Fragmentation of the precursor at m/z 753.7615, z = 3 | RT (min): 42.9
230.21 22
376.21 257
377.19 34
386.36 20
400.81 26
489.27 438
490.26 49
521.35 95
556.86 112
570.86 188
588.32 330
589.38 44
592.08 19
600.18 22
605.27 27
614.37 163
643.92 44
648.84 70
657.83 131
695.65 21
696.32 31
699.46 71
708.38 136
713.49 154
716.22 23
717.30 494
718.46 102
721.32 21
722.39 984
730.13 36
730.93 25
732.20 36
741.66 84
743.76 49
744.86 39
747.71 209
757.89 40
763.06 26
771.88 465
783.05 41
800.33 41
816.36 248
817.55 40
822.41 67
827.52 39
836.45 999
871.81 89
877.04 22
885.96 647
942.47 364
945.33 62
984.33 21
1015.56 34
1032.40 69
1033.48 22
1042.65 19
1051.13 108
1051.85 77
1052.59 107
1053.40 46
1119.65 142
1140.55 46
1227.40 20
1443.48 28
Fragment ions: {"376.21": "y1", "377.19": "y1 iso1", "386.36": "b1", "400.81": "b5^2", "489.27": "y2", "490.26": "y2 iso1", "521.35": "b8^2", "570.86": "b9^2", "588.32": "y3", "589.38": "y3 iso1", "605.27": "b10-H2O^2", "614.37": "b10^2", "648.84": "b11-H2O^2", "657.83": "b11^2", "696.32": "b4-NH3", "699.46": "y4-H2O", "713.49": "b4 or b12-H2O^2", "717.30": "y4", "718.46": "y4 iso1", "722.39": "b12^2", "747.71": "precursor-H2O^3", "771.88": "b13^2", "800.33": "b5", "816.36": "y5", "817.55": "y5 iso1", "827.52": "b14-H2O^2", "836.45": "b14^2", "877.04": "b15-H2O^2", "885.96": "b15^2", "942.47": "b16^2", "945.33": "y6", "984.33": "b7", "1015.56": "y7-NH3", "1032.40": "y7", "1033.48": "y7 iso1", "1119.65": "y8", "1140.55": "b9", "1227.40": "b10", "1443.48": "b12"}
What it could be:
  [TMT6plex]-RQAQSPSGVSSEVEVLK[TMT6plex] [0.99]
Formula: C91[13C]8H169N25[15N]2O32; Error: -0.4 ppm; Precursor neutral mass: 2258.263 Da

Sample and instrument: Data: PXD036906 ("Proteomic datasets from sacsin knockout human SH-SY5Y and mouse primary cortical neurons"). The origin of the sample is Mus musculus. Proteolysis was carried out with trypsin. MS2 fragmentation method: CID. Fragments were measured at unit resolution, so match them within 0.5 m/z.